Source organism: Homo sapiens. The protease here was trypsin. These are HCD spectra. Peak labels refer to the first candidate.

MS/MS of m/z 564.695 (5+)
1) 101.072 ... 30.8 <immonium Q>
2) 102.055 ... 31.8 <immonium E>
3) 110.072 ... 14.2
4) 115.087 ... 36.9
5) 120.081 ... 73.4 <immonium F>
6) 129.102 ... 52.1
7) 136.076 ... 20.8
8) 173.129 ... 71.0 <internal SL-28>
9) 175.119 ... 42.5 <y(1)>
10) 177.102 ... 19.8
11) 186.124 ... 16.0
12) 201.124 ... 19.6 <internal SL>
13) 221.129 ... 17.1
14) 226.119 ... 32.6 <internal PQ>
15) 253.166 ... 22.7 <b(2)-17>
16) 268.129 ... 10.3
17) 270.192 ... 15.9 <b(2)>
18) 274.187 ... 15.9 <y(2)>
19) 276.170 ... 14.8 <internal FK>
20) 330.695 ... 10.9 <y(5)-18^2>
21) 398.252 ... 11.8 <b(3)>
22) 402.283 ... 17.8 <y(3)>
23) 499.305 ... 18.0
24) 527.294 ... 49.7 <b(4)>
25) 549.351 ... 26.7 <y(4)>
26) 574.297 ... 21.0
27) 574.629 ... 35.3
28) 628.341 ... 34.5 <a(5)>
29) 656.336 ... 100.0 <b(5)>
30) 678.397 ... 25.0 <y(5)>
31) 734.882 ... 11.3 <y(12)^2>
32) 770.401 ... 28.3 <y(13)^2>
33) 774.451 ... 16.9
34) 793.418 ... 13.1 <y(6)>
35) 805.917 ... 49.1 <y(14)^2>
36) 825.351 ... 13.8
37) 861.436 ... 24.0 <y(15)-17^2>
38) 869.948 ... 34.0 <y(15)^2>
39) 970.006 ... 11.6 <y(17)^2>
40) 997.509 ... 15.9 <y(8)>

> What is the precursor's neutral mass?
2818.439 Da, found by subtracting 1.00728 from the m/z and multiplying the difference by 5.

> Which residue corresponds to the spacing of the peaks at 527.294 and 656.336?
Gap of 129.042 observed, consistent with residue mass 129.043 for glutamate (E).

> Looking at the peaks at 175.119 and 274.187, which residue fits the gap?
They sit 99.068 apart, and that matches valine (V) (residue mass 99.068).

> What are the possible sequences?
LRQEEPQSLQAAVRTDGFDEFKVR
How sure: almost certain